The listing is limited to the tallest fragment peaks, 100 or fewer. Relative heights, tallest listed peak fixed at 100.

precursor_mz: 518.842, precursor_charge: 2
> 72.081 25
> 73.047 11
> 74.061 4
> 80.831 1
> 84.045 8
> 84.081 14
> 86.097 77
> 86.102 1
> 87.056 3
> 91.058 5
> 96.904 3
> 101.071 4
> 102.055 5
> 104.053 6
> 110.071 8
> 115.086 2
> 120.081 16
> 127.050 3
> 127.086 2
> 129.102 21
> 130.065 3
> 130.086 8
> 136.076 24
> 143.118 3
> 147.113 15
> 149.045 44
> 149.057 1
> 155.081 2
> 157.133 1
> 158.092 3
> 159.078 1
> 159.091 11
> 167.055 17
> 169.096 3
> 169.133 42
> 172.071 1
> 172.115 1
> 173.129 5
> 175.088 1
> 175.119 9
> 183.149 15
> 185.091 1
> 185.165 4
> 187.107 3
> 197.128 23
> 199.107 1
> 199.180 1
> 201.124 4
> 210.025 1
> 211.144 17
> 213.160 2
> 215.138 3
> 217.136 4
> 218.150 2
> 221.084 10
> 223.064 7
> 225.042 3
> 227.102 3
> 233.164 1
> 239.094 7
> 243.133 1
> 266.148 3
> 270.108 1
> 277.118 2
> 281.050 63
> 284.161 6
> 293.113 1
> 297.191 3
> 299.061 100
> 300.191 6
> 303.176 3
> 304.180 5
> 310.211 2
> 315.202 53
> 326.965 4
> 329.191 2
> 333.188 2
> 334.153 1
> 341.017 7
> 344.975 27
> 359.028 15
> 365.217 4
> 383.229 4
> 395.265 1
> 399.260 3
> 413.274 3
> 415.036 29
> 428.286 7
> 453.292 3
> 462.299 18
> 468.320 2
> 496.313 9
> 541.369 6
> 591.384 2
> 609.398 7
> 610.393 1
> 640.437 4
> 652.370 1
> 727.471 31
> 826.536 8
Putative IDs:
1) IPVSVLIPAK (confident)
Chemical formula: C50H89N11O12 | Explained intensity: 39% | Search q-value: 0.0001 | Stretches of unproven order: none
Fragment matches:
72.081 V immonium
84.081 K-NH3 immonium
86.097 L/I immonium
129.102 y1-H2O
130.086 y1-NH3
147.113 y1
183.149 a2
201.124 y2-NH3
211.144 b2
218.150 y2
266.148 int(PVS-H2O)
284.161 int(PVS)
297.191 y3-H2O
300.191 int(SVL)
310.211 b3
315.202 y3
383.229 int(PVSV)
395.265 int(LIPA)
399.260 int(VSVL)
413.274 int(SVLI)
428.286 y4
453.292 y9-H2O^2+
462.299 y9^2+
468.320 a5
496.313 b5
541.369 y5
591.384 b6-H2O
609.398 b6
640.437 y6
727.471 y7
826.536 y8

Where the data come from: Experimental condition: organism: cyanobacterial consortium (Candidatus Phormidium alkaliphilum with heterotrophic bacteria); material: cell pellet; treatment: 13C-bicarbonate (2% 13C); setting: stirred photobioreactor, 16:8 h light:dark. Protease for the digest: trypsin. Mass spectrometer Q Exactive, fragmentation HCD.